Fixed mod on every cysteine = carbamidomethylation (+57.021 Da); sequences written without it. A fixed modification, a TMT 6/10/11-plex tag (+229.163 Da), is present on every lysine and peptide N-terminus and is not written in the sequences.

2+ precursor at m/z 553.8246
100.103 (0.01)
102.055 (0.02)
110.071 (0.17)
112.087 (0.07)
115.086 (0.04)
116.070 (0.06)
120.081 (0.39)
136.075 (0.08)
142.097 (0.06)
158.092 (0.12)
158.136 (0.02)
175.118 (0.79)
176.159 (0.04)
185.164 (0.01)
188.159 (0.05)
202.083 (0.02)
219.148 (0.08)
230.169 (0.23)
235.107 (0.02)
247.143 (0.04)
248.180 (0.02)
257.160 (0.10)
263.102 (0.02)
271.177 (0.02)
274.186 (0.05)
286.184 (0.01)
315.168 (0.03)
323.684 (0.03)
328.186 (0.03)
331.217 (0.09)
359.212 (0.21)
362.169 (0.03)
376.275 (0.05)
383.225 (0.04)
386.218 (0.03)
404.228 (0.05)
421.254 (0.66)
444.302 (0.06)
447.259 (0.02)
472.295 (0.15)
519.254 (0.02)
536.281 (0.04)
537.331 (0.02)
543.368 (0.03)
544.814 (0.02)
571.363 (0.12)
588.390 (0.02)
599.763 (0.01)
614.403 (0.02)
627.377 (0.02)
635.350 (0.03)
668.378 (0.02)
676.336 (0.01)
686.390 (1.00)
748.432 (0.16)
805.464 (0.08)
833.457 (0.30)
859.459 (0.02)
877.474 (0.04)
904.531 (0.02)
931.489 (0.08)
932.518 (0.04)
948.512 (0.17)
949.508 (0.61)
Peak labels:
* 175.118 = y1
* 274.186 = y2
* 421.254 = y3
* 536.281 = y4
* 635.350 = y5
* 748.432 = y6
* 359.212 = b1
* 472.295 = b2
* 571.363 = b3
* 686.390 = b4
* 833.457 = b5
* 932.518 = b6
* 158.092 = y1-NH3
* 257.160 = y2-NH3
* 404.228 = y3-NH3
* 519.254 = y4-NH3
* 668.378 = b4-H2O
* 331.217 = a1
* 444.302 = a2
* 543.368 = a3
* 805.464 = a5
* 904.531 = a6
* 544.814 = prec-H2O^2+
* 219.148 = internal FV-CO
* 235.107 = internal DF-CO
* 247.143 = internal FV
* 263.102 = internal DF
* 328.186 = internal LVD
* 362.169 = internal VDF
* 102.055 = Imm-E
* 112.087 = Imm-R-NH3
* 120.081 = Imm-F
* 230.169 = intact tag
Shortlist:
1) ELVDFVR - 99%
Mods: only the fixed ones
Theoretical neutral mass: 1105.6334 Da
Error: +1.1 ppm
Bond coverage: 6 of 6
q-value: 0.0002
Precursor neutral mass: 1105.635 Da
Residues the ladder does not order: none

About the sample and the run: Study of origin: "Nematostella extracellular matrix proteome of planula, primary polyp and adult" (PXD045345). Organism of origin: Nematostella vectensis. Sample details: material: decellularized mesoglea (extracellular matrix). Peptides were generated by digestion with trypsin. Spectrometer: Q Exactive.